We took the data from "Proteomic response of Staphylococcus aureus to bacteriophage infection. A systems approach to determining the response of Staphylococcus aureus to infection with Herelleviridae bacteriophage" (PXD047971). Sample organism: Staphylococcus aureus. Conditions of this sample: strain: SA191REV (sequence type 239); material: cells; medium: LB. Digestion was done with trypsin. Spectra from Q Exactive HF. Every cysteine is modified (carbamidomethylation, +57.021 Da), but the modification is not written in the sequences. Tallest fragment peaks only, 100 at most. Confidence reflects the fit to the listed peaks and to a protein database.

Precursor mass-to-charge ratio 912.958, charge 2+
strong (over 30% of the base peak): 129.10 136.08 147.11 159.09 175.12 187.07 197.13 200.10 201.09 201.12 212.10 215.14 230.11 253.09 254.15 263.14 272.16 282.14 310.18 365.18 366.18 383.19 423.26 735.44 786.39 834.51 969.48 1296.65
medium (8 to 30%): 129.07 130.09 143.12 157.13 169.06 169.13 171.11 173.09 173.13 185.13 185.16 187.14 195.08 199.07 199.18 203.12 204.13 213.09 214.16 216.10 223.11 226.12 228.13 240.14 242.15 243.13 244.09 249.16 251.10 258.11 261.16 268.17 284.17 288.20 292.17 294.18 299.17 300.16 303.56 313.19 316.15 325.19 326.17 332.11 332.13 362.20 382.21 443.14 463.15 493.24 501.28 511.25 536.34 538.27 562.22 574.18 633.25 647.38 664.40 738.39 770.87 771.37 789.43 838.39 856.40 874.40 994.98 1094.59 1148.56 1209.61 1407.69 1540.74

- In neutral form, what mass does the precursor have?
  Applying (m/z − 1.00728) × 2 yields 1823.901 Da.

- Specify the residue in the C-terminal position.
  Lysine, i.e. K.

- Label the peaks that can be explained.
  147.11 y(1) +K, 310.18 y(2) +Y, 423.26 y(3) +L, 536.34 y(4) +I, 664.40 y(5) +Q, 735.44 y(6) +A, 834.51 y(7) +V, 1094.59 y(9) +EM, 1209.61 y(10) +D, 1296.65 y(11) +S, 187.07 b(2) +EG, 300.16 b(3) +L, 129.10 y(1)-H2O, 130.09 y(1)-NH3, 292.17 y(2)-H2O, 647.38 y(5)-NH3, 1407.69 y(12)-NH3, 169.06 b(2)-H2O, 282.14 b(3)-H2O, 383.19 b(4)-H2O, 511.25 b(5)-H2O, 272.16 a(3), 299.17 VAQ internal, 313.19 AQI internal, 332.11 SDE internal, 463.15 SDEM internal, 136.08 imm. Y

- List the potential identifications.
  EGLTQSDEMVAQILYK
Conf.: 99%
Other contenders: -

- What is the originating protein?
  GTPase Der (der, P64059), residues 94 to 109.

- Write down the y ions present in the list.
  y1, y2, y3, y4, y5, y6, y7, y9, y10 and y11.

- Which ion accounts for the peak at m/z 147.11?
  m/z 147.11 is identified as y(1), representing the last residue (K), charge 1+.